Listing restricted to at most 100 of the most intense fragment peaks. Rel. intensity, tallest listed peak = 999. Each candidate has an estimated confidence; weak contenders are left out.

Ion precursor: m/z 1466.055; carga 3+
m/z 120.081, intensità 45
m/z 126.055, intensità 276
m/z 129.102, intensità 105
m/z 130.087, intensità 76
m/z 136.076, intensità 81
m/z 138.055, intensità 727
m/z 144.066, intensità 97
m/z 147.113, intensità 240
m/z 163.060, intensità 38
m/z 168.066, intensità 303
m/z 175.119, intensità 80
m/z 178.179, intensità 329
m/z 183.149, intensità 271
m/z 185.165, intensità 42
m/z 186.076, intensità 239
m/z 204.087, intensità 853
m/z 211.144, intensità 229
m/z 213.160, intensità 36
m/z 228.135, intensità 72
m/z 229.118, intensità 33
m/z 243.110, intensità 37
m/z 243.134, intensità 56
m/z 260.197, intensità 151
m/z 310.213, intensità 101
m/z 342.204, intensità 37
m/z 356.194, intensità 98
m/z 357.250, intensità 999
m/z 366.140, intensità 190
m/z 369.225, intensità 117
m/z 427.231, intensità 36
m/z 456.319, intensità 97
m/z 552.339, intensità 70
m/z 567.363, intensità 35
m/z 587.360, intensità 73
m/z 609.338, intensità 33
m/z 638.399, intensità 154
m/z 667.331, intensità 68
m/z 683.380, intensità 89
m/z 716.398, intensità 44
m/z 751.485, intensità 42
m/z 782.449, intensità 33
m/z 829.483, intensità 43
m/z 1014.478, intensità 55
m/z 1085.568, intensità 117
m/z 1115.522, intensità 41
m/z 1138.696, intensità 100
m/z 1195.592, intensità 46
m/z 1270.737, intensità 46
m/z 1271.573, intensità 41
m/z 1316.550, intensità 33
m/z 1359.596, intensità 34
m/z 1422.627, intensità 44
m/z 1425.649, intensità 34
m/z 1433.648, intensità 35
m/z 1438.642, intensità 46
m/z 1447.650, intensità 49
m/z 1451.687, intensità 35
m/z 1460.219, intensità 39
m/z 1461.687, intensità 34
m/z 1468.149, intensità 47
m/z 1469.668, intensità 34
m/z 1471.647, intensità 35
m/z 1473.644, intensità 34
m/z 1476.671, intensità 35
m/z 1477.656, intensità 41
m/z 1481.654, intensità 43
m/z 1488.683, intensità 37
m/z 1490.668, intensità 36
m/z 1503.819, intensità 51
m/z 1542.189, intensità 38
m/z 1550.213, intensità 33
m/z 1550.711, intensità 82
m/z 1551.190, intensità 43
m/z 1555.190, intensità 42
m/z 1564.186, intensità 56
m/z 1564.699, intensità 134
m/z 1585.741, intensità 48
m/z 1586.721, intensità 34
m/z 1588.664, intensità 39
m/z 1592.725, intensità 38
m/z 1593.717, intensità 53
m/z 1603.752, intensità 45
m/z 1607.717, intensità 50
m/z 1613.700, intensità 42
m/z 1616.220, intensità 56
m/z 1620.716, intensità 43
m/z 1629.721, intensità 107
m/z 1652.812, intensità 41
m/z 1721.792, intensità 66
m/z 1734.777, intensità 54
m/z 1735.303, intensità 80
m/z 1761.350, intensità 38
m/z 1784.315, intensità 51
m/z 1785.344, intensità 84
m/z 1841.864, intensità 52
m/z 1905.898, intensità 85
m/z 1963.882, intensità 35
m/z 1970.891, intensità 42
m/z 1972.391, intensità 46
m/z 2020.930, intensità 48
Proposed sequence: LNQATVTSNRPGLFYGQ[+0.9840]C[+57.0215]SEIC[+57.0215]GSNHSFMPIVLEMVPLK
Estimated confidence: low, 45%
Other possibilities: LNQATVTSNRPGLFYGQC[+57.0215]SEIC[+57.0215]GSN[+0.9840]HSFMPIVLEMVPLK [very low, 30%]
The peaks do not settle the modification site.
Measured neutral mass: 4395.143 Da
Annotation for the leading candidate:
immonium F: 120.08
y1-H2O: 129.10
y1-NH3: 130.09
immonium Y: 136.08
y1: 147.11
b2: 228.14
y2: 260.20
internal-PIV: 310.21
internal-VLE: 342.20
b3: 356.19
y3: 357.25
b4: 427.23
y4: 456.32
internal-PIVLE: 552.34
y5: 587.36
b6-H2O: 609.34
internal-PIVLEM: 683.38
y6: 716.40
y7: 829.48
b10: 1085.57
y10: 1138.70
b26-NH3++: 1438.64
b27-H2O++: 1481.65
b27++: 1490.67
y13: 1503.82
b28-H2O++: 1555.19
b28++: 1564.19
b28++ iso1: 1564.70
b29-H2O++: 1620.72
b29++: 1629.72
b31++: 1734.78
b32++: 1784.32
b35++: 1970.89

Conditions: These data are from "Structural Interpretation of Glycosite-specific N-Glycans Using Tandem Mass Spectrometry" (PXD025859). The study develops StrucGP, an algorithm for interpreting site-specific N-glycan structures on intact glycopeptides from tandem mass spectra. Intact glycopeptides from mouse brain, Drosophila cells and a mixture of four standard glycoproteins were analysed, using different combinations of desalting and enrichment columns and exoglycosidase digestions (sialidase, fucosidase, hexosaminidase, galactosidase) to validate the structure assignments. Proteins were subjected to digestion with trypsin. Tandem mass spectra were obtained on Orbitrap Fusion Lumos by means of HCD fragmentation.